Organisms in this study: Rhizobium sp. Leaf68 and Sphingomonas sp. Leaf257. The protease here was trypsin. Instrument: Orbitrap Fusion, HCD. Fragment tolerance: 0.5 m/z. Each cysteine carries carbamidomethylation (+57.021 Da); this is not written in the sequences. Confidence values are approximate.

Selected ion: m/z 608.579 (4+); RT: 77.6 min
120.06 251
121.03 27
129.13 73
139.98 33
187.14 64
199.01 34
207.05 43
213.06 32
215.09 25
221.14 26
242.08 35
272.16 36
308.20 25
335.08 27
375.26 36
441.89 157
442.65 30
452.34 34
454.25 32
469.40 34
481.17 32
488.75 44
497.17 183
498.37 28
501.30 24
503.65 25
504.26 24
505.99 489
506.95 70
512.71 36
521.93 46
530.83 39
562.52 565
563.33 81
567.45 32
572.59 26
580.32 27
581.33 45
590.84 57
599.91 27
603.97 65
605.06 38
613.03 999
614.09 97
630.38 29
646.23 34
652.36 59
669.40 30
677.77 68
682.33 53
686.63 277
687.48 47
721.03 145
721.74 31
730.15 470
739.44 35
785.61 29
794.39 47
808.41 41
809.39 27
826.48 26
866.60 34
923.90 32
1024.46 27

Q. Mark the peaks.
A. 272.16 y_2, 669.40 y_6, 441.89 y_8^2+, 505.99 y_9^2+, 562.52 y_10^2+, 613.03 y_11^2+, 686.63 y_12^2+, 730.15 y_13^2+, 794.39 y_14^2+, 866.60 y_16^2+, 213.06 b_2-18, 454.25 b_4-18, 682.33 b_6-18, 739.44 b_7-18, 826.48 b_8-18, 721.03 b_20^3+ or y_13-18^2+, 120.06 F immonium

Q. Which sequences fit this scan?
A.
1. ETLKLDGSESFTIQNVAGLRPR (0.99)

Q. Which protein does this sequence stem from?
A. Aconitate hydratase (acnA, A0ABU5LTU5, Sphingomonas sanguinis), residues 827 to 848.

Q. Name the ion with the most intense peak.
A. The peak at m/z 613.03 is the ion y_11^2+, which here means the last 11 residues (TIQNVAGLRPR), charge 2+.

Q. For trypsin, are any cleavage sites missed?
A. 1 in total, after K4.